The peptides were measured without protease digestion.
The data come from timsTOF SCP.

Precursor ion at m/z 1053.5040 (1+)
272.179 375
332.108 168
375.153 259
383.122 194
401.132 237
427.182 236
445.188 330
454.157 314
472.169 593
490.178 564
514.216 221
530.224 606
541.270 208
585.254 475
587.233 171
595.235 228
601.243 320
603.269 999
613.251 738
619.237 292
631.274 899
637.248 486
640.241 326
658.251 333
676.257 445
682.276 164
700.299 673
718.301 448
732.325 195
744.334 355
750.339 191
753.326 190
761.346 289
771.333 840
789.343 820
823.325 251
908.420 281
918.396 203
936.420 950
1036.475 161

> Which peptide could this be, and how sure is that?
WIDDTSAFV
Estimated probability: 0.99

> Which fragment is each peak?
* 530.224 = b4
* 631.274 = b5
* 718.301 = b6
* 789.343 = b7
* 936.420 = b8
* 613.251 = b5-H2O
* 700.299 = b6-H2O
* 771.333 = b7-H2O
* 918.396 = b8-H2O
* 272.179 = a2
* 761.346 = a7
* 908.420 = a8
* 1036.475 = prec-NH3
* 332.108 = internal-DDT
* 375.153 = internal-DTSA
* 445.188 = internal-IDDT

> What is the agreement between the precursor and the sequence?
Calculated m/z 1053.4888 implies an error of +14.5 ppm.

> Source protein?
Poly(A)-specific ribonuclease PARN (PARN, O95453), residues 475 to 483.

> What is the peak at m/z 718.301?
m/z: 718.301 | Ion: b6 | Description: the first 6 residues (WIDDTS), charge 1+

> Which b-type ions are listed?
b4, b5, b6, b7 and b8.